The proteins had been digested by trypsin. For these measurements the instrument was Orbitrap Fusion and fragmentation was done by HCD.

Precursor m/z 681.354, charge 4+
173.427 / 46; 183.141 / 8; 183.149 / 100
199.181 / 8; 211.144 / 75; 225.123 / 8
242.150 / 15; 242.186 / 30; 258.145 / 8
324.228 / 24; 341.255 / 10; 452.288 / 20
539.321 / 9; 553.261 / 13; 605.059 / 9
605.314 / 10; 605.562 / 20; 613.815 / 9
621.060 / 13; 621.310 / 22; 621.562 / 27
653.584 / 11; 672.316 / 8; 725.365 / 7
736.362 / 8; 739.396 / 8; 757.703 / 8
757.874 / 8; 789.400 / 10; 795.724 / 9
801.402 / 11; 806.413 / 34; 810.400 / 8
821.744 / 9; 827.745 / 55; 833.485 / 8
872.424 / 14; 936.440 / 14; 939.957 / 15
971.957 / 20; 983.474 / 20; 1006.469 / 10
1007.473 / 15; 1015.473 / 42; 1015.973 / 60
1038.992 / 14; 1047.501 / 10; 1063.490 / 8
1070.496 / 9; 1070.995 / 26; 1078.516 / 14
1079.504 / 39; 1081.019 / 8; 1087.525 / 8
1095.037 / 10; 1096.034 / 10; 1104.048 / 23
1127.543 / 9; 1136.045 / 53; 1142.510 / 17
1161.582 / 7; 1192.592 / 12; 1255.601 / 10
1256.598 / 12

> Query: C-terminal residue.
Residue: lysine (K).

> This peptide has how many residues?
Its length is 23 residues.

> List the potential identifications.
IKPLLQSAETEKELANM[Oxidation]KENYEK
ID confidence: 99%

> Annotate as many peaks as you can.
m/z 242.186: b2
m/z 258.145: y2-H2O
m/z 324.228: PLL internal
m/z 452.288: PLLQ internal
m/z 539.321: PLLQS internal
m/z 553.261: y4
m/z 621.060: y21++++
m/z 621.310: y21++++ isotope
m/z 621.562: y21++++ 2nd isotope
m/z 757.703: y19+++
m/z 810.400: y6
m/z 827.745: y21+++
m/z 936.440: y15++
m/z 939.957: y16-CH4SO++
m/z 971.957: y16++
m/z 983.474: y17-CH4SO++
m/z 1006.469: y17-H2O++
m/z 1007.473: y8-CH4SO
m/z 1015.473: y17++
m/z 1015.973: y17++ isotope
m/z 1047.501: y18-CH4SO++
m/z 1070.496: y18-H2O++
m/z 1070.995: y18-NH3++
m/z 1078.516: y9-CH4SO
m/z 1079.504: y18++
m/z 1104.048: y19-CH4SO++
m/z 1136.045: y19++
m/z 1142.510: y9
m/z 1192.592: y20++
m/z 1255.601: y10
m/z 1256.598: y10 isotope